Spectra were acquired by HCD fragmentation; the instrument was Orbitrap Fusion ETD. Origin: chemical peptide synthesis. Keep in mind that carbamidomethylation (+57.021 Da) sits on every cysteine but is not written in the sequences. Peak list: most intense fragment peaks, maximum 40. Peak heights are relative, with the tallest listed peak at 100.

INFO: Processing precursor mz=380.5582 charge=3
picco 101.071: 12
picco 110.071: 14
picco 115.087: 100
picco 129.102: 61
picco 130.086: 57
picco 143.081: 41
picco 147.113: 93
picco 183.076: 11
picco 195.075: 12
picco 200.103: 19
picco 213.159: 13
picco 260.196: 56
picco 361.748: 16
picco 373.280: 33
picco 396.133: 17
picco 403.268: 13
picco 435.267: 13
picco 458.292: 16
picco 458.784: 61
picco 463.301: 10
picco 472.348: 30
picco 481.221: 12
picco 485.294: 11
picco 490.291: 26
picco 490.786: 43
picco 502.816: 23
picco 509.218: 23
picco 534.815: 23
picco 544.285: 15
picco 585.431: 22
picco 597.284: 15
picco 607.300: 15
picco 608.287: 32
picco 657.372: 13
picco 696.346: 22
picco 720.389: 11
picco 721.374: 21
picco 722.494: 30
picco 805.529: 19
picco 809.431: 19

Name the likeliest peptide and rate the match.
AAQM(ox)HLVLLK (99%)

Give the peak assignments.
- y1, 147.113
- y2, 260.196
- y3, 373.280
- y4, 472.348
- y5, 585.431
- y6, 722.494
- y6++, 361.748
- y7++, 435.267
- y9++, 534.815
- b2, 143.081
- y1-H2O, 129.102
- y1-NH3, 130.086
- y7-CH4SO, 805.529
- y7-CH4SO++, 403.268
- y8-NH3++, 490.786
- y9-CH4SO++, 502.816
- a2, 115.087
- internal AQ, 200.103
- internal LV, 213.159
- internal HLVL, 463.301
- Imm-Q, 101.071
- Imm-H, 110.071